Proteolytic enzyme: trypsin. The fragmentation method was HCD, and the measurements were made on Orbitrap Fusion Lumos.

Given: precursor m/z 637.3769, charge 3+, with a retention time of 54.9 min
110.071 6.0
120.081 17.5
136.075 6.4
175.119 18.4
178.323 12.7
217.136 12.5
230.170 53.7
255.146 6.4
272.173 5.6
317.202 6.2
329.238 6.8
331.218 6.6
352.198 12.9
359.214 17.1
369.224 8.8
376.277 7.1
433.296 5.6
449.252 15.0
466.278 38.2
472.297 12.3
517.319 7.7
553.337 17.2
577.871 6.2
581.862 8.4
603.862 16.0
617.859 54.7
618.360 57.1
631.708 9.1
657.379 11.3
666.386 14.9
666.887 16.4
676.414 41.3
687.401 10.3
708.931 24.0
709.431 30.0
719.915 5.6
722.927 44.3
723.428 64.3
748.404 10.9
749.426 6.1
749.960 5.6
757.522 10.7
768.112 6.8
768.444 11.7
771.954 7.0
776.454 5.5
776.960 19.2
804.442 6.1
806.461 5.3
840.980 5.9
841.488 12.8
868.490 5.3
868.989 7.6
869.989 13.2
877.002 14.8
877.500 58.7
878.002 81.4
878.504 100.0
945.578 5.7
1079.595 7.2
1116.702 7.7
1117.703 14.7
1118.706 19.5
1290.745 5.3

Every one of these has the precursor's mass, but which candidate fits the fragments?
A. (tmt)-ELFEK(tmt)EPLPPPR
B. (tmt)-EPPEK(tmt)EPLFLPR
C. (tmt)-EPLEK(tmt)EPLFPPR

Option A, (tmt)-ELFEK(tmt)EPLPPPR.

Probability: 99%
Fragment ions:
  120.081 imm F
  175.119 y1
  230.170 intact tag
  255.146 y2-NH3
  272.173 y2
  331.218 a1
  352.198 y3-NH3
  359.214 b1
  369.224 y3
  449.252 y4-NH3
  466.278 y4
  472.297 b2
  553.337 b5++
  581.862 y8++
  617.859 b6++
  618.360 b6++ isotope
  631.708 precursor-NH3+++
  657.379 b7-H2O++
  666.386 b7++
  666.887 b7++ isotope
  676.414 y6
  719.915 y10++
  722.927 b8++
  723.428 b8++ isotope
  748.404 b4
  776.454 y11++